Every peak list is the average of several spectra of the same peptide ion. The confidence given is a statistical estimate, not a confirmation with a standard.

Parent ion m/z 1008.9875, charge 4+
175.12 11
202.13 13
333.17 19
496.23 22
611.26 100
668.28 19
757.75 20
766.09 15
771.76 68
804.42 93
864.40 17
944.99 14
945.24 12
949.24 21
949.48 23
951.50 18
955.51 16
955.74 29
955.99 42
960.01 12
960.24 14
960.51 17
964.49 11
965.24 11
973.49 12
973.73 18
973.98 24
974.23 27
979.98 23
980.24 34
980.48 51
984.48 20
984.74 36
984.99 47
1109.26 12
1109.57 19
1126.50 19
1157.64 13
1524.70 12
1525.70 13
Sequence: [iTRAQ4plex]-GMYDGPVFDLTTT[Phospho]PK[iTRAQ4plex]GGTPAGSTRGS[Phospho]PTRPNPPVR
P(correct): 15%
Other candidates: [iTRAQ4plex]-GMYDGPVFDLTTT[Phospho]PK[iTRAQ4plex]GGTPAGS[Phospho]TRGSPTRPNPPVR - 10%; [iTRAQ4plex]-GMYDGPVFDLTTT[Phospho]PK[iTRAQ4plex]GGT[Phospho]PAGSTRGSPTRPNPPVR - 5%; [iTRAQ4plex]-GMYDGPVFDLTT[Phospho]TPK[iTRAQ4plex]GGTPAGSTRGS[Phospho]PTRPNPPVR - 5%
The site of the modification is ambiguous.
Peak assignments for the leading candidate:
175.12 11 y1
202.13 13 b1
333.17 19 b2
496.23 22 b3
611.26 100 b4
668.28 19 b5
757.75 20 none
766.09 15 none
771.76 68 none
804.42 93 y22(3+)
864.40 17 b7
944.99 14 none
945.24 12 none
949.24 21 none
949.48 23 none
951.50 18 none
955.51 16 none
955.74 29 none
955.99 42 none
960.01 12 none
960.24 14 none
960.51 17 none
964.49 11 none
965.24 11 none
973.49 12 none
973.73 18 none
973.98 24 none
974.23 27 none
979.98 23 none
980.24 34 none
980.48 51 none
984.48 20 none
984.74 36 none
984.99 47 none
1109.26 12 none
1109.57 19 none
1126.50 19 b9
1157.64 13 none
1524.70 12 none
1525.70 13 none

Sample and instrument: organism=Mus musculus. Dissociation method: HCD.